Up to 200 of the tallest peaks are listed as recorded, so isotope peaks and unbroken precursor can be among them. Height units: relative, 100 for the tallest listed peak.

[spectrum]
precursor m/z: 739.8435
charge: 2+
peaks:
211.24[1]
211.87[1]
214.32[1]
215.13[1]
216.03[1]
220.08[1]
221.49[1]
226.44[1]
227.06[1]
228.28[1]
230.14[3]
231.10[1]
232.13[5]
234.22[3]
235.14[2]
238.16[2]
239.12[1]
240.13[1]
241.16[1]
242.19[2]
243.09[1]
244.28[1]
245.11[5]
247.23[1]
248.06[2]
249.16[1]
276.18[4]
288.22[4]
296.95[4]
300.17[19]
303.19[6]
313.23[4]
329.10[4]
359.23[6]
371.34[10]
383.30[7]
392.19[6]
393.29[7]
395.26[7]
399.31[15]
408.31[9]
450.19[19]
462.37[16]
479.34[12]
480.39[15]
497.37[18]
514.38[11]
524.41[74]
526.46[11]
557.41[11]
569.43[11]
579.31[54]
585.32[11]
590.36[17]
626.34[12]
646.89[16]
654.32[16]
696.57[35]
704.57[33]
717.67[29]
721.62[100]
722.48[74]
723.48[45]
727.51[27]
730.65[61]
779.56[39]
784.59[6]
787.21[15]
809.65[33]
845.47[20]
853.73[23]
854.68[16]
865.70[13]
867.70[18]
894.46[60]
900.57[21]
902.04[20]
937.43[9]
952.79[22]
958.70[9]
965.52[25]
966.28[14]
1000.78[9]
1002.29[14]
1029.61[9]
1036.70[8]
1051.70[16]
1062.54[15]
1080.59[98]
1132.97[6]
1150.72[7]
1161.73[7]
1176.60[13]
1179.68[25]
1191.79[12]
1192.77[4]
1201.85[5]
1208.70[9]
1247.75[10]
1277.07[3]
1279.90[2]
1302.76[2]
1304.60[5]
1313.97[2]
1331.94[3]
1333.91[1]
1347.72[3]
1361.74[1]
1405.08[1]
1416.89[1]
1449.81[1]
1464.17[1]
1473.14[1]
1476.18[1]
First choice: GELVDADSIEM[Oxidation]AGR - secure
Modified residues: oxidation on M11
Calculated mass: 1477.6719 Da
Precursor mass error: +0.4 ppm
Matched intensity: 38%
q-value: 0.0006
Species: Staphylococcus aureus
Measured neutral mass: 1477.672 Da
Order not fixed by the main ion series: G1-E2, S8-I9
Fragment matches: y2 (232.13), b3 (300.17), y3 (303.19), a4 (371.34), b4 (399.31), y4 (450.19), b5 (514.38), a6 (557.41), y5 (579.31), b6 (585.32), y11++ (590.36), y12++ (646.89), parent-H2O++ (730.65), y7 (779.56), y8 (894.46), b9 (900.57), y9 (965.52), b10 (1029.61), y10-H2O (1062.54), y10 (1080.59), y11-H2O (1161.73), b11 (1176.60), y11 (1179.68), b12 (1247.75), b13 (1304.60)

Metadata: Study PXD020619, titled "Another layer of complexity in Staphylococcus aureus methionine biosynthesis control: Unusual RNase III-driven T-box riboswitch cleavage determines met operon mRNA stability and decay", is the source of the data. The material is from Staphylococcus aureus subsp. aureus str. Newman. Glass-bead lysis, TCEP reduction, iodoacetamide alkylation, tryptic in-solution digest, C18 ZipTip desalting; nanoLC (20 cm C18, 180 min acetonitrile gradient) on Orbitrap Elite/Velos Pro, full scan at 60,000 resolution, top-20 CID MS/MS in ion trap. The sample: strain: Newman; material: cells; medium: chemically defined medium without methionine; treatment: methionine addition after methionine deprivation; dose: 10 mM methionine. Enzyme used for proteolysis: trypsin. MS2 resolution: low (0.5 m/z tolerance).